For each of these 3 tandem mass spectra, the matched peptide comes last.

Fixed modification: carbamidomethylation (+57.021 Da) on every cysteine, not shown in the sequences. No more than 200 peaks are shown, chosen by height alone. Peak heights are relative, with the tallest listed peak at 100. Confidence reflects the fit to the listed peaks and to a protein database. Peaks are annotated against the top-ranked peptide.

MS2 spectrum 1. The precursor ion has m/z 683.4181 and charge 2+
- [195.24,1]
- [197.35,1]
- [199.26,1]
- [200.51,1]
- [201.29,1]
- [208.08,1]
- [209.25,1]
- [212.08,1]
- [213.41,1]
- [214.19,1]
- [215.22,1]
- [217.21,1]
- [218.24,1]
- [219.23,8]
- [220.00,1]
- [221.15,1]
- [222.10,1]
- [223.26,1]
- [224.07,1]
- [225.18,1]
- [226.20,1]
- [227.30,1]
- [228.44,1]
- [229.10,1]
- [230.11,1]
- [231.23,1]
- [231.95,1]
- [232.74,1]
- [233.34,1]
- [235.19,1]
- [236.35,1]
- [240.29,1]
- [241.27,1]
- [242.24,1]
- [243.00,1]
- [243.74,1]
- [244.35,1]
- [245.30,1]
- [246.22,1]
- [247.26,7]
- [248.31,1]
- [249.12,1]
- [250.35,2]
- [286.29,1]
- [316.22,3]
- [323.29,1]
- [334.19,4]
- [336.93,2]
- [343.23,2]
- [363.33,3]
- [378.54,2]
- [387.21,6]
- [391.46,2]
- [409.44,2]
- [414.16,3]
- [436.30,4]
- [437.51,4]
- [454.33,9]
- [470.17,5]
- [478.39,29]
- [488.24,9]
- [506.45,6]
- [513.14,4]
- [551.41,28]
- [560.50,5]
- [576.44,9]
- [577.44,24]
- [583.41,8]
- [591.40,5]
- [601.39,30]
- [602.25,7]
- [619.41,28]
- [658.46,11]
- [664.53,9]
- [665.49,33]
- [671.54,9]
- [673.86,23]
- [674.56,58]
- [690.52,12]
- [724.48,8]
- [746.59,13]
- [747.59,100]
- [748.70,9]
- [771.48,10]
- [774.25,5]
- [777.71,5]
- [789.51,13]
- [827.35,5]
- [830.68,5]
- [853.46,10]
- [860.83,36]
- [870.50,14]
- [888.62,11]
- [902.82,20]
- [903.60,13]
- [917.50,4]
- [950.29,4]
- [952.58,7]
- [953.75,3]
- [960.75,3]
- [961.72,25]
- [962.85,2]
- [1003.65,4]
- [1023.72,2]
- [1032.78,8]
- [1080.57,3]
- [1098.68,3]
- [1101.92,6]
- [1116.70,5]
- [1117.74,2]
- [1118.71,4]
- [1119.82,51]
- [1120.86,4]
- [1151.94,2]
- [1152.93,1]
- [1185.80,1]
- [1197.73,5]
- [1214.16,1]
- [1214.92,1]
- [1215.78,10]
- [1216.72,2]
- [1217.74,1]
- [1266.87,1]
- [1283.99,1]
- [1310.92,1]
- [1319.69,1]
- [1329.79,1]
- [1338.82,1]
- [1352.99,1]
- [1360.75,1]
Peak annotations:
- y3, 363.33
- y4, 478.39
- y5, 577.44
- y6, 690.52
- y7, 747.59
- y8, 860.83
- y9, 961.72
- y10, 1032.78
- y11, 1119.82
- b2, 247.26
- b3, 334.19
- b5, 506.45
- b6, 619.41
- b8, 789.51
- b9, 888.62
- b10, 1003.65
- b11, 1116.70
- b12, 1215.78
- y11-H2O++, 551.41
- b3-H2O, 316.22
- b4-H2O, 387.21
- b5-H2O, 488.24
- b6-H2O, 601.39
- b7-H2O, 658.46
- b8-H2O, 771.48
- b9-H2O, 870.50
- b11-H2O, 1098.68
- b12-H2O, 1197.73
- a2, 219.23
- a6, 591.40
- precursor-H2O++, 674.56
- b6-H2O isotope, 602.25
- y7 isotope, 748.70
- y9 isotope, 962.85
- b11 isotope, 1117.74
- y11 isotope, 1120.86
- b12 isotope, 1216.72
Peptide candidates:
#1 VFSATLGLVDIVK(+4): near certain

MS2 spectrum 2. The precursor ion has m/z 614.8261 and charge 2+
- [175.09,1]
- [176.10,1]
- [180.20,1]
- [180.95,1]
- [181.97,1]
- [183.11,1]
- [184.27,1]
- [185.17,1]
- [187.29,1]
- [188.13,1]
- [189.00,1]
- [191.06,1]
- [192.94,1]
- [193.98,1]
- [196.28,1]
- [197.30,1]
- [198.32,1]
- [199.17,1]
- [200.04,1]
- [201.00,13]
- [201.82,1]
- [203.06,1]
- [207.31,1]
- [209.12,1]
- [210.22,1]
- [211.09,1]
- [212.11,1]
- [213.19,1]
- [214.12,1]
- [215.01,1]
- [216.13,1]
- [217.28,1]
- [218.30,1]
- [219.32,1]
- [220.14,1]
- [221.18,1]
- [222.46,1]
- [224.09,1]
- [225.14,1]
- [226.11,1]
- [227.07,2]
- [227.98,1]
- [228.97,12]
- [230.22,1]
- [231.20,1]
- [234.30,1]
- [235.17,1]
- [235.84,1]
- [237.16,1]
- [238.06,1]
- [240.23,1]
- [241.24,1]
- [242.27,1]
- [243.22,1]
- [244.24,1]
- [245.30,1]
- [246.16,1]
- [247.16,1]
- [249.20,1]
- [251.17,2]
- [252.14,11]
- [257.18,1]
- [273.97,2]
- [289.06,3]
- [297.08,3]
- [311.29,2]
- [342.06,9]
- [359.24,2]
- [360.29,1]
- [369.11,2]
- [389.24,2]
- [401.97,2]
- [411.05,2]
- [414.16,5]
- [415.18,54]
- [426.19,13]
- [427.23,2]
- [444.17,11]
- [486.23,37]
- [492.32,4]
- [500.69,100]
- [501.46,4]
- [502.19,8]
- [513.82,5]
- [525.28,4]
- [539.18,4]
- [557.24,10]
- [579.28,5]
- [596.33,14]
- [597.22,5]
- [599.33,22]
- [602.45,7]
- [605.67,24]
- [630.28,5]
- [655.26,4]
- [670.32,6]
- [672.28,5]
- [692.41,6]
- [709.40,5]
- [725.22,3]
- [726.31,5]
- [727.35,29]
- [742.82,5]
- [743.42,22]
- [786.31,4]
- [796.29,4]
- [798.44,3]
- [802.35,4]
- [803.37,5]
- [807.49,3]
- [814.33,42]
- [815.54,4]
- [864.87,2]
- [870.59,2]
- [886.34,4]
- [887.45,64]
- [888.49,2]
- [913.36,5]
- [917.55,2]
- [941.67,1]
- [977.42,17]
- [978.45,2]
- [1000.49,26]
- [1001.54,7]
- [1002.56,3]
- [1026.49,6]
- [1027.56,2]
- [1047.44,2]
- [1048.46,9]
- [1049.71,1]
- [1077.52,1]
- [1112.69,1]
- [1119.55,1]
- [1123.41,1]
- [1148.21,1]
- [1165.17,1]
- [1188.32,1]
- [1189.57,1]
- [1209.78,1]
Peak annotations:
- y2, 252.14
- y3, 415.18
- y4, 486.23
- y5, 599.33
- y6, 727.35
- y7, 887.45
- y7++, 444.17
- y8, 1000.49
- y8++, 500.69
- y9++, 557.24
- b2, 228.97
- b3, 342.06
- b4, 502.19
- b5, 630.28
- b6, 743.42
- b7, 814.33
- b8, 977.42
- b9, 1048.46
- y6-H2O, 709.40
- b6-H2O, 725.22
- b6-NH3, 726.31
- b7-H2O, 796.29
- a2, 201.00
- precursor-H2O++, 605.67
- y7 isotope, 888.49
- b8 isotope, 978.45
- y8 isotope, 1001.54
Peptide candidates:
#1 DIICQIAYAR(+6): near certain

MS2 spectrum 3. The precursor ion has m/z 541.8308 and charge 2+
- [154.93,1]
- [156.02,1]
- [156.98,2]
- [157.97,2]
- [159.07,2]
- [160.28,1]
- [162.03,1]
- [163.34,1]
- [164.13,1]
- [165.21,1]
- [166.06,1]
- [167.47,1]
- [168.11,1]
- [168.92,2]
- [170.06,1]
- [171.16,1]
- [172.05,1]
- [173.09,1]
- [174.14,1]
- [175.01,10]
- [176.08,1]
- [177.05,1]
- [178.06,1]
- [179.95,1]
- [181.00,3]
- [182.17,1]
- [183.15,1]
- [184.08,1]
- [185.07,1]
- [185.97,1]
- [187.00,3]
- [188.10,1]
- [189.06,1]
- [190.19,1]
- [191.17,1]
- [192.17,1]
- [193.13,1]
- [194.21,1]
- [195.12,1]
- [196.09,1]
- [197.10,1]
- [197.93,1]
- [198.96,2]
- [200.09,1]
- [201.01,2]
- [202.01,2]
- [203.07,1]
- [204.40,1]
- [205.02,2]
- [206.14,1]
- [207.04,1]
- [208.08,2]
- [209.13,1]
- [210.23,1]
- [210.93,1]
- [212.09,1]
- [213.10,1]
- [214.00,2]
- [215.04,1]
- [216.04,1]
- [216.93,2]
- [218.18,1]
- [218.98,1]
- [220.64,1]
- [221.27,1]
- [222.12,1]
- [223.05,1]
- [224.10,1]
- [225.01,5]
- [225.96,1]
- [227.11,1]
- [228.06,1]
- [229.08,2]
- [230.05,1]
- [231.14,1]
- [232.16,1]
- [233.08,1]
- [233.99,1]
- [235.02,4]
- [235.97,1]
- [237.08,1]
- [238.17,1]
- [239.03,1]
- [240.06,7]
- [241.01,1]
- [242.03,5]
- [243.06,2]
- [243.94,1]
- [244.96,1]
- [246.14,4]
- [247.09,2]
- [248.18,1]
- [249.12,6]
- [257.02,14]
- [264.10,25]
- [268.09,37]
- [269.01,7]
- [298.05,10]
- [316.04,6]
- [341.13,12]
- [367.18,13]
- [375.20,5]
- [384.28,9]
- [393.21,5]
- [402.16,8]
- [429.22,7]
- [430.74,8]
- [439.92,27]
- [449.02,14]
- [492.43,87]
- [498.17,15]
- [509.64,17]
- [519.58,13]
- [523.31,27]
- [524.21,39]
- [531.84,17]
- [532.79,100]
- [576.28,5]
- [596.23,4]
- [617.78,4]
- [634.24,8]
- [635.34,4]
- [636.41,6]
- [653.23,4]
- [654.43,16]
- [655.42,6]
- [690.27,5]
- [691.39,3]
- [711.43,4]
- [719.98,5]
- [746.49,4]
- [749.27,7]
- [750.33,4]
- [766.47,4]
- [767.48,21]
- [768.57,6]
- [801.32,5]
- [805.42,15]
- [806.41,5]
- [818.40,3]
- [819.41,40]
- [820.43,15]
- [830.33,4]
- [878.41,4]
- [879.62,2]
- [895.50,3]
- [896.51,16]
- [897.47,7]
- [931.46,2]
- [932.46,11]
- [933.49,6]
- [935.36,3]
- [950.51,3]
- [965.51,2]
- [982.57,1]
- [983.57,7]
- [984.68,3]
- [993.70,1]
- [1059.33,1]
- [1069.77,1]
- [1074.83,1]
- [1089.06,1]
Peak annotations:
- y2, 264.10
- y3, 393.21
- y5, 654.43
- y6, 767.48
- y6++, 384.28
- y7, 896.51
- y7++, 449.02
- y8, 983.57
- y8++, 492.43
- b2, 187.00
- b3, 316.04
- b4, 429.22
- b6, 690.27
- b7, 819.41
- b8, 932.46
- y2-H2O, 246.14
- y5-H2O, 636.41
- y7-H2O, 878.41
- y7-H2O++, 439.92
- b3-H2O, 298.05
- b7-H2O, 801.32
- precursor-H2O++, 532.79
- y5 isotope, 655.42
- y6 isotope, 768.57
- b7 isotope, 820.43
- y7 isotope, 897.47
- b8 isotope, 933.49
- y8 isotope, 984.68
Peptide candidates:
#1 VSELK(+4)EELK(+4): near certain

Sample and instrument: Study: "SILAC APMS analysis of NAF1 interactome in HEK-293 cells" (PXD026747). Sampled organism(s): Homo sapiens. The protease here was trypsin. Mass spectrometer used: LTQ Orbitrap Elite. MS2 resolution: low (0.5 m/z tolerance).